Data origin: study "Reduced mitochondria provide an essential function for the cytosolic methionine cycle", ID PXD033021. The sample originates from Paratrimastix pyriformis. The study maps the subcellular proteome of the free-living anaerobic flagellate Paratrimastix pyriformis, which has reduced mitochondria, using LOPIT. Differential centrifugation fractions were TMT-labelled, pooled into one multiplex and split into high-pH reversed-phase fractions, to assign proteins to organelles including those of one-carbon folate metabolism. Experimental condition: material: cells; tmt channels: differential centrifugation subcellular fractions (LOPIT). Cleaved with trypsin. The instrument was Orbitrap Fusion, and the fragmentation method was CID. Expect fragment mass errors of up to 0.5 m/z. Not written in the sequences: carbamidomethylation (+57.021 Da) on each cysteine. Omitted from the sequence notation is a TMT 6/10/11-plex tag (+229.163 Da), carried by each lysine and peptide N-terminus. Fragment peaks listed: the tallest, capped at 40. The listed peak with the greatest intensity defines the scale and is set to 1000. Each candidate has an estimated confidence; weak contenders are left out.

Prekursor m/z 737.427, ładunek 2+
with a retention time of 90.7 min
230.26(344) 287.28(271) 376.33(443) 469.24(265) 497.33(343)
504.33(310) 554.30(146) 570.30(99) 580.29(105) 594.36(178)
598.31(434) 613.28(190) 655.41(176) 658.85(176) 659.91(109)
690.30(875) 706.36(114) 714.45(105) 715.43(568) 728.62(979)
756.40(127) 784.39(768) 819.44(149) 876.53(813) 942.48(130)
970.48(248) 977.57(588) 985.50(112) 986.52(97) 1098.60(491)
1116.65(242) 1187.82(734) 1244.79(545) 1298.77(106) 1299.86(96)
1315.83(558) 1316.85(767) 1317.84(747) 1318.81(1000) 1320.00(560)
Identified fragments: {"precursor-H2O(2+)": 728.62, "y3": 690.30, "y5": 876.53, "b6": 784.39, "y8": 1187.82, "y6": 977.57, "b8": 1098.60, "y1": 376.33, "b4": 598.31, "b3": 497.33, "y2": 504.33, "b1": 287.28, "a3": 469.24, "b7": 970.48, "y8(2+)": 594.36, "b5": 655.41, "y4": 819.44, "b4-H2O": 580.29}
Call: GPLTGEWQK (very strong)
PTMs: only the fixed ones | Formula: C62[13C]8H110N14[15N]2O18 | Explained intensity: 54% | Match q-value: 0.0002 | Protein match: Dynein heavy chain, cytoplasmic (PAPYR_1884, A0ABQ8UVI2) | Organism: Paratrimastix pyriformis